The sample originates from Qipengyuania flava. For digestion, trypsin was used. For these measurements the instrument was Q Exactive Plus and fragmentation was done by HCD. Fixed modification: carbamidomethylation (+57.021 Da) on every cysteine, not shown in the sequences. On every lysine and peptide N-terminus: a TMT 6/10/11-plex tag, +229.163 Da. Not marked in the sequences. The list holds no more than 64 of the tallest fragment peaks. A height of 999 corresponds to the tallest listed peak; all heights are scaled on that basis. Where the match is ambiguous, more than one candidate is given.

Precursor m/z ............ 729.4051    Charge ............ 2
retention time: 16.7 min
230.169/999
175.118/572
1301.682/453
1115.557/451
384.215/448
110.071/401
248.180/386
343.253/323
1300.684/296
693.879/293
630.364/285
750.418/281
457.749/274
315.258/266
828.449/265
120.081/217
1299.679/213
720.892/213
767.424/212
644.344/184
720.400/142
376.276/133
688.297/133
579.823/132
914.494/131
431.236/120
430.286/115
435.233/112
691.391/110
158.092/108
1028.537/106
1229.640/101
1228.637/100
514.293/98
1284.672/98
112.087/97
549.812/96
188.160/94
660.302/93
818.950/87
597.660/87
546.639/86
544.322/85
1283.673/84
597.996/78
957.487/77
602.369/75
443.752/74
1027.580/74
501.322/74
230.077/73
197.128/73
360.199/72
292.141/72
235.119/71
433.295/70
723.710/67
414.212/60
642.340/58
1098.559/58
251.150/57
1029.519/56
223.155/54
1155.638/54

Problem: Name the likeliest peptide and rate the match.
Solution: {"ISAEHFIAGQR": "99%"}

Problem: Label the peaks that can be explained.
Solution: 110.071 [immonium H]; 112.087 [immonium R-NH3]; 120.081 [immonium F]; 158.092 [y1-NH3]; 175.118 [y1]; 230.169 [tag ion]; 315.258 [a1]; 343.253 [b1]; 360.199 [y3]; 384.215 [b5^2]; 414.212 [y4-NH3]; 430.286 [b2]; 431.236 [y4]; 457.749 [b6^2]; 501.322 [b3]; 514.293 [b7^2]; 544.322 [y5]; 549.812 [b8^2]; 602.369 [a4]; 630.364 [b4]; 691.391 [y6]; 720.400 [parent-H2O^2]; 720.892 [parent-NH3^2]; 767.424 [b5]; 828.449 [y7]; 914.494 [b6]; 957.487 [y8]; 1027.580 [b7]; 1028.537 [y9]; 1115.557 [y10]; 1155.638 [b9]

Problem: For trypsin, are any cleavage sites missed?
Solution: None.

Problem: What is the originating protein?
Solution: Large ribosomal subunit protein uL3 (rplC, A0A5P6NDM3), residues 98 to 108.

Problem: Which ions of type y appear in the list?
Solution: y1, y3, y4, y5, y6, y7, y8, y9 and y10.